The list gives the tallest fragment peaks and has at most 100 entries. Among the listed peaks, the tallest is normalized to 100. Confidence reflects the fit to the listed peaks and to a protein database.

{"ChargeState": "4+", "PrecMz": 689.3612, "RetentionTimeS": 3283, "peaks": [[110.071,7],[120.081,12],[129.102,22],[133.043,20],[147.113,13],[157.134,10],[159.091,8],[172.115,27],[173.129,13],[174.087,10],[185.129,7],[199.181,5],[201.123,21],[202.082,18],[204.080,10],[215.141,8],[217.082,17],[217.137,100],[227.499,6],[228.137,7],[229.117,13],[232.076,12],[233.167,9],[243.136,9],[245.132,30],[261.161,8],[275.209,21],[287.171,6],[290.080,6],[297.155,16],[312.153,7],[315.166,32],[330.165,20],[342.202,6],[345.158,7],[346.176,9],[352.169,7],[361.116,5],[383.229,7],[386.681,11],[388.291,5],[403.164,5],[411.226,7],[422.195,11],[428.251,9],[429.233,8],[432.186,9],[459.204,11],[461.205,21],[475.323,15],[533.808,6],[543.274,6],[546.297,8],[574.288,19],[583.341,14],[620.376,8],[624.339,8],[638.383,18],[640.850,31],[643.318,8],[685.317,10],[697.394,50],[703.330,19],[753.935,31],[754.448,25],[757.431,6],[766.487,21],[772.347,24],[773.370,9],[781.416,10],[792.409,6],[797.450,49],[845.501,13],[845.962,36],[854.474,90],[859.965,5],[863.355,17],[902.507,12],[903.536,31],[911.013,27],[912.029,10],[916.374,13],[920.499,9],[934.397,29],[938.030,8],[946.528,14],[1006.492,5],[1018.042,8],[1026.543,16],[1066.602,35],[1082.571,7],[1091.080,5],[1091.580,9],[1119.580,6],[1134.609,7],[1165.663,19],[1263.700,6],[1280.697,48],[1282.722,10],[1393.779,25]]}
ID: MLTDLEC[+57.0215]AINSLIDVYHKYSLKK
Match probability: 99%
Also possible: none
Mods: carbamidomethylation on C7; Molecular formula: C123H200N30O37S2; Theoretical neutral mass: 2753.4132 Da; Intensity explained: 79%; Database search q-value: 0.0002
Fragment ions: 110.07 -> imm H | 129.10 -> y1-H2O | 133.04 -> imm C(cam) | 147.11 -> y1 | 157.13 -> int(AI-CO) | 173.13 -> int(SL-CO) | 174.09 -> int(NS-CO) | 185.13 -> int(AI) | 201.12 -> int(SL) | 202.08 -> int(NS) | 204.08 -> int(C[+57.0215]A-CO) | 217.08 -> int(TD) | 217.14 -> a2 | 229.12 -> int(DL) | 232.08 -> int(C[+57.0215]A) | 245.13 -> b2 | 275.21 -> y2 | 290.08 -> int(EC[+57.0215]) | 297.16 -> int(INS-H2O) | 312.15 -> int(LTD-H2O) | 315.17 -> int(INS) | 330.17 -> int(LTD) | 342.20 -> int(LID) | 345.16 -> int(C[+57.0215]AI) | 346.18 -> b3 | 361.12 -> int(EC[+57.0215]A) | 388.29 -> y3 | 403.16 -> int(LEC[+57.0215]) | 428.25 -> int(INSL) | 429.23 -> int(SLID) | 459.20 -> int(TDLE) | 461.21 -> b4 | 475.32 -> y4 | 533.81 -> y8^2 | 546.30 -> a5 | 574.29 -> b5 | 583.34 -> y9^2 | 620.38 -> y5-H2O | 638.38 -> y5 | 640.85 -> y10^2 | 685.32 -> b6-H2O | 697.39 -> y11^2 | 703.33 -> b6 | 753.94 -> y12^2 | 766.49 -> y6 | 797.45 -> y13^2 | 845.96 -> y14-NH3^2 | 854.47 -> y14^2 | 863.36 -> b7 | 902.51 -> y15-NH3^2 | 903.54 -> y7 | 911.01 -> y15^2 | 916.37 -> b8-H2O | 934.40 -> b8 | 938.03 -> y16-NH3^2 | 946.53 -> y16^2 | 1018.04 -> y17-NH3^2 | 1026.54 -> y17^2 | 1066.60 -> y8 | 1091.08 -> y18^2 | 1091.58 -> y18^2 M+1 | 1165.66 -> y9 | 1280.70 -> y10 | 1393.78 -> y11

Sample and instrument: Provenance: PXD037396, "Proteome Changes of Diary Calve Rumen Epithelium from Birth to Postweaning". Species sampled: Bos taurus. Proteins were proteolysed with trypsin. Instrument: Q Exactive HF, HCD.